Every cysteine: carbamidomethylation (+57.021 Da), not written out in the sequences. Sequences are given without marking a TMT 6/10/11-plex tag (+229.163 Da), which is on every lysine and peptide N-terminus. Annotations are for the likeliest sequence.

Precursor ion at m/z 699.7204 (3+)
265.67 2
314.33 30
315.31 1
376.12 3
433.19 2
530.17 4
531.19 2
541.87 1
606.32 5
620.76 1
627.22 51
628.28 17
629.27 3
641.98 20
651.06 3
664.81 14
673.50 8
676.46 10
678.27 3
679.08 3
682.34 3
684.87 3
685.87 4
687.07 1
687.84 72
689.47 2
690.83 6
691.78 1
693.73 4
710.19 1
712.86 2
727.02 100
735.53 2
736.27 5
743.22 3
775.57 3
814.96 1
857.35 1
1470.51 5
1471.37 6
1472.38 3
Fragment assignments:
- 376.12: y1 +K
- 433.19: y2 +G
- 530.17: y3 +P
- 265.67: y3++
- 627.22: y4 +P
- 314.33: y4++
- 678.27: y11++
- 743.22: b5
- 606.32: b9++
- 641.98: b10++ +A
- 1470.51: b12 +ST
- 736.27: b12++
- 676.46: b11-H2O++
- 727.02: b12-H2O++
- 693.73: parent-H2O+++
- 531.19: y3 isotope
- 628.28: y4 isotope
- 1471.37: b12 isotope
Proposed sequence: TDSPLPLEEASTPPGK
Conf.: 0.90
Precursor error: -0.6 ppm | Intensity explained: 66% | Protein match: Transmembrane protein 115 (Tmem115, Q9WUH1) | Protein positions: 318-333 | Organism: Mus musculus | Order not shown by the fragments: T1-L5, P6-E9, S11-T12

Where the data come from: organism=Mus musculus. The protein sample was treated with trypsin for digestion. The peptide ions were fragmented by CID. Low-resolution MS/MS; allow 0.5 m/z on fragment masses.